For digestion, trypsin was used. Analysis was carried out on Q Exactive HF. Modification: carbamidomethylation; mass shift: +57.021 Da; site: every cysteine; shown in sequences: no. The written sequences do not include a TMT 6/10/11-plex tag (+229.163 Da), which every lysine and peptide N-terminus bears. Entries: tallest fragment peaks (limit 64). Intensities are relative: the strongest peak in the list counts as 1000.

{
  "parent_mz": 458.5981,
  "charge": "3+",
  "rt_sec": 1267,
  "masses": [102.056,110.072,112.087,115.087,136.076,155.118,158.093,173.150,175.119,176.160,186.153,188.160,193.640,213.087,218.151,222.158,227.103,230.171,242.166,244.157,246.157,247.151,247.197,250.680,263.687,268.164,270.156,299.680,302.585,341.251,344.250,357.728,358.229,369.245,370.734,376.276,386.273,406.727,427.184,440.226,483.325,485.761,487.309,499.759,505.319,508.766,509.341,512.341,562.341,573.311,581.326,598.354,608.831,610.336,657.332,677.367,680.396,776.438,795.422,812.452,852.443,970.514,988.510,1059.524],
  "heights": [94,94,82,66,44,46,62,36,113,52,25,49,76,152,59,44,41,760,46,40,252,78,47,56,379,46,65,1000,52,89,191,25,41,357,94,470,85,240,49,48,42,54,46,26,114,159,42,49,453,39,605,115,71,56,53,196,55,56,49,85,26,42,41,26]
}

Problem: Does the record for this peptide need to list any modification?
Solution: Nope.

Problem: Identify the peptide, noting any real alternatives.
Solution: RPDVDGEK (0.99)

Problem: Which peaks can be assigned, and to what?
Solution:
102.056 → imm E
112.087 → imm R-NH3
193.640 → b1++
213.087 → PD internal
230.171 → tag ion
242.166 → b2++
244.157 → y2-H2O++
299.680 → b3++
376.276 → y1
386.273 → b1
406.727 → b5++
427.184 → PDVD internal
483.325 → b2
485.761 → y7-H2O++
487.309 → y2-H2O
499.759 → b7++
505.319 → y2
562.341 → y3
581.326 → b3-NH3
598.354 → b3
677.367 → y4
680.396 → b4-NH3
776.438 → y5
795.422 → b5-NH3
812.452 → b5
852.443 → b6-NH3
970.514 → y7-H2O
988.510 → y7

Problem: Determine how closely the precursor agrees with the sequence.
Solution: The calculated m/z equals 458.5978; accordingly, the error equals +0.6 ppm.